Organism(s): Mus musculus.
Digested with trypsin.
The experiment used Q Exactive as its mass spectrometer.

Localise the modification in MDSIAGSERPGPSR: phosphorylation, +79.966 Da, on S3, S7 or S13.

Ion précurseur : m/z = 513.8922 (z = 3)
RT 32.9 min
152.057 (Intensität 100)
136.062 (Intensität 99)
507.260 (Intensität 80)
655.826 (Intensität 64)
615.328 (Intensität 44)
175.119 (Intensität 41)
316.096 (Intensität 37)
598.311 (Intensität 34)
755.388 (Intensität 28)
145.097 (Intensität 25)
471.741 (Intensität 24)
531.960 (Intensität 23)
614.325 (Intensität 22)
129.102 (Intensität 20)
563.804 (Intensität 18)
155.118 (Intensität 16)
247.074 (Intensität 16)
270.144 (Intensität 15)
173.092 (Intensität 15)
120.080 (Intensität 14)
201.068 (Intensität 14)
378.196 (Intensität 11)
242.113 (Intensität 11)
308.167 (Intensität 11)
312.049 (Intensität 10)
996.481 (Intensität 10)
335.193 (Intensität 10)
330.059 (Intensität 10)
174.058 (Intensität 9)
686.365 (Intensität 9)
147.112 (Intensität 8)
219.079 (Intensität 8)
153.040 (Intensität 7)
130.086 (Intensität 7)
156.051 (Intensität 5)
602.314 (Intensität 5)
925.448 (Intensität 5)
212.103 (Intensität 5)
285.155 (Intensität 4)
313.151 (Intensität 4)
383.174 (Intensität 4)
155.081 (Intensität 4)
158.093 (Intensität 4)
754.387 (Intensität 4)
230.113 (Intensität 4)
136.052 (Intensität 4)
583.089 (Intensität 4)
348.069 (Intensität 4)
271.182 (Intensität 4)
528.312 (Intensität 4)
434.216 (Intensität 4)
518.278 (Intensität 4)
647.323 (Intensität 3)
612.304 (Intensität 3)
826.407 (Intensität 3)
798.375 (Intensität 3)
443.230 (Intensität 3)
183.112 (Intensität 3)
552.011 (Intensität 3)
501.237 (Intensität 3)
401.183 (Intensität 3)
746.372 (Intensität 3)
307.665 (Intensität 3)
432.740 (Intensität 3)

The site turns out to be S3: MDS(+79.97)IAGSERPGPSR. Putting the modification on S3 matches y9++ at 471.741, y10++ at 507.260 and y11++ at 563.804; putting it on S7 does not. Fits S3, not S13: y9++ at 471.741, y10++ at 507.260 and y11++ at 563.804.

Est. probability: 0.99
Peaks accounted for: 175.119 = y1+ +R | 335.193 = y6++ | 443.230 = y8++ +SE | 471.741 = y9++ +G | 507.260 = y10++ +A | 563.804 = y11++ +I | 247.074 = b2+ +MD | 158.093 = y1-NH3+ | 925.448 = y9-NH3+ | 996.481 = y10-NH3+ | 598.311 = y12-H3PO4++ | 655.826 = y13-H3PO4++ | 316.096 = b3-H3PO4+ | 219.079 = a2+ | 242.113 = int(GPS)